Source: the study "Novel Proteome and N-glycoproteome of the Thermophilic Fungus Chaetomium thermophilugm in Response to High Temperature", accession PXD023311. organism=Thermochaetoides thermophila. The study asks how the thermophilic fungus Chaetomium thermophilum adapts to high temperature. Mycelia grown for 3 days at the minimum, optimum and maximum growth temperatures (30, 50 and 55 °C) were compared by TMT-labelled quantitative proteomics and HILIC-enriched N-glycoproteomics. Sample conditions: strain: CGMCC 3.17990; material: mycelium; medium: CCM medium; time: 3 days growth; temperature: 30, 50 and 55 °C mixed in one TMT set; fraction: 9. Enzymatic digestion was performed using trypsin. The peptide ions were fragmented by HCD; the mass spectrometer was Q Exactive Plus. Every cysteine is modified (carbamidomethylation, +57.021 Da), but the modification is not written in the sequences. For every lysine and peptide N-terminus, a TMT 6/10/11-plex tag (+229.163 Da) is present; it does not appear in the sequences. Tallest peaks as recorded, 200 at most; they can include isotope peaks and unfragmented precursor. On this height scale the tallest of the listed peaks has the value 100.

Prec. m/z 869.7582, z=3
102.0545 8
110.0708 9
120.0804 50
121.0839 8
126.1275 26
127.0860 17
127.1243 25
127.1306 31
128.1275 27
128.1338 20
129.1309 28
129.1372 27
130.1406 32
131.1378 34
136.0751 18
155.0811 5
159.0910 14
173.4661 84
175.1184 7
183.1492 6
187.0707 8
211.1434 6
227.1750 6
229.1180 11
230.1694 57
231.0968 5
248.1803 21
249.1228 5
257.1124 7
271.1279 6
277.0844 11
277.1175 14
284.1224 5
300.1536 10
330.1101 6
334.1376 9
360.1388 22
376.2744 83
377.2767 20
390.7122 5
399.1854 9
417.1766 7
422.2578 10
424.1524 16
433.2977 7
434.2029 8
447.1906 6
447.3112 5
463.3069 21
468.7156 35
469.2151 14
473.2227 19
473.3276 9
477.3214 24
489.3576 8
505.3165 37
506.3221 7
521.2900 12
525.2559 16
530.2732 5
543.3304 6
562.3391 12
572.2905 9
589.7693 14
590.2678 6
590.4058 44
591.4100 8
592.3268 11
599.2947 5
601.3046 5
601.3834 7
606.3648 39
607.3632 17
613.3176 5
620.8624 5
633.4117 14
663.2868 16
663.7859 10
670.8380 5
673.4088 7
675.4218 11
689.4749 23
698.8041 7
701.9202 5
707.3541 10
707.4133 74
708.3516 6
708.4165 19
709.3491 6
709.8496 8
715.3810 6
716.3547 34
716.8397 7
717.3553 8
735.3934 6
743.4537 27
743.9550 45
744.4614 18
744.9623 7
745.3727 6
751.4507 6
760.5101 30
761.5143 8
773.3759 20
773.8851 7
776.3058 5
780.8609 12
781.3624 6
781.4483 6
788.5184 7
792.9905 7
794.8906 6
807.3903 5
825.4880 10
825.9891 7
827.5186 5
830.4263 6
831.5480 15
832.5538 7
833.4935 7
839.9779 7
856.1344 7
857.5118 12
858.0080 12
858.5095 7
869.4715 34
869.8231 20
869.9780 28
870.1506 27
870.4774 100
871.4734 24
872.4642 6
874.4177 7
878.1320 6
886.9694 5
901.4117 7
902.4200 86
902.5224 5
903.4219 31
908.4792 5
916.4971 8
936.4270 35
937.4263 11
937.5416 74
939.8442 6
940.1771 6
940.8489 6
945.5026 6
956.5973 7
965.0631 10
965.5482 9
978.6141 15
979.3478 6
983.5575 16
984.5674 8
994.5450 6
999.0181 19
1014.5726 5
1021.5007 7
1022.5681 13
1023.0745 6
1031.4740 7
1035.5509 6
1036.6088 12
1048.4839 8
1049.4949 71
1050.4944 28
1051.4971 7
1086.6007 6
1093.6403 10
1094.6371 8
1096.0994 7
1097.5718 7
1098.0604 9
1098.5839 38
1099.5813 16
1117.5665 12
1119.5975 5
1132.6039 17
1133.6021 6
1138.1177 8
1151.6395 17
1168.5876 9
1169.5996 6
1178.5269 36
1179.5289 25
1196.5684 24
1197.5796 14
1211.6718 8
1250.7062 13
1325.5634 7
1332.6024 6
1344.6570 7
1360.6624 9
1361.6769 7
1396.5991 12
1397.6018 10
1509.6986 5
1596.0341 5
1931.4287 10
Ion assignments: y_1 at 376.27, y_2 at 505.32, y_3 at 606.36, y_4 at 707.41, y_6 at 983.56, y_7 at 1098.58, y_8 at 1211.67, y_10^2+ at 715.38, b_3 at 530.27, b_4 at 716.35, b_5 at 773.38, b_6 at 902.42, b_7 at 1049.49, b_8 at 1178.53, b_9 at 1325.56, b_10 at 1396.60, y_6-H2O at 965.55, b_7-H2O at 1031.47, b_10-CH4SO at 1332.60, a_6 at 874.42, int(AID) at 300.15, int(GEF) at 334.14, int(FEM[Oxidation]) at 424.15, int(M[Oxidation]AID) at 447.19, Imm-E at 102.05, Imm-F at 120.08, Imm-Y at 136.08, Imm-W at 159.09, whole tag at 230.17, reporter ion at 126.13, reporter ion at 127.12, reporter ion at 127.13, reporter ion at 128.13, reporter ion at 128.13, reporter ion at 129.13, reporter ion at 129.14, reporter ion at 130.14, reporter ion at 131.14, Imm-F iso1 at 121.08, y_1 iso1 at 377.28, y_2 iso1 at 506.32, y_3 iso1 at 607.36, y_4 iso1 at 708.42, b_4 iso1 at 717.36, b_6 iso1 at 903.42, y_6 iso1 at 984.57, b_7 iso1 at 1050.49, b_7 iso2 at 1051.50, y_7 iso1 at 1099.58, b_8 iso1 at 1179.53, b_10 iso1 at 1397.60
Potential peptides:
* NEGWGEFEM[Oxidation]AIDLYTTEK (99%)
Molecular formula: C111[13C]8H177N23[15N]2O38S
Theoretical neutral mass: 2606.2616 Da
Share of listed intensity explained: 40%
Backbone bonds with an ion: 14 of 17
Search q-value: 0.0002
Protein match: YEATS domain-containing protein (CTHT_0026540, G0S6K5)
Protein's organism: Chaetomium thermophilum
Precursor neutral mass: 2606.253 Da
Order taken from the database: N1-G3, L13-Y14